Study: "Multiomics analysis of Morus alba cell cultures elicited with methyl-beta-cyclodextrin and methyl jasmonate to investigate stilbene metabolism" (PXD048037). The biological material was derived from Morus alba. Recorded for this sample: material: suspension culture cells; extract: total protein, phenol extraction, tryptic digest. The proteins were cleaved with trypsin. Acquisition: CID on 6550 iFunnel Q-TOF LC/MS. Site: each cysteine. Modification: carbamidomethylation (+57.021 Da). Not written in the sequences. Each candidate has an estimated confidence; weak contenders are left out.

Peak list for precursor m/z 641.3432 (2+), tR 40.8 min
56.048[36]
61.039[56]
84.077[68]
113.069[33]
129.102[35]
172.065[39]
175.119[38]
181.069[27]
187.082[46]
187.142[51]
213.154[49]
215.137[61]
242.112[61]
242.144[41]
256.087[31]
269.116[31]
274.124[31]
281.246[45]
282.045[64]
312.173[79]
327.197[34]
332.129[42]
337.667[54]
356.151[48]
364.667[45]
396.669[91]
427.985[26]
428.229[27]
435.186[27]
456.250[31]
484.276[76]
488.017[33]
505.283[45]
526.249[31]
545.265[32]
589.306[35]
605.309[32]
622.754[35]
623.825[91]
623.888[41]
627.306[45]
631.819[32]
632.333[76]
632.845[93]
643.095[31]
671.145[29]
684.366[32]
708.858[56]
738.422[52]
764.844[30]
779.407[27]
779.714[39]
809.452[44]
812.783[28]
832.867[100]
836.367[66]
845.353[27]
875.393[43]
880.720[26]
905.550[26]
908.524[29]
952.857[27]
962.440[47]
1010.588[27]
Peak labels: 175.119 [y1], 312.173 [y2], 738.422 [y6], 809.452 [y7], 908.524 [y8], 505.283 [y9(2+)], 256.087 [b3-NH3], 356.151 [b4-H2O], 526.249 [b6-H2O], 632.333 [parent-H2O(2+)], 632.845 [parent-NH3(2+)]
Leading candidate: NGTTVAAELIHR [0.90]
Mods: none
Monoisotopic mass: 1280.6837 Da
Mass error: -9.2 ppm
Backbone bonds with an ion: 6 of 11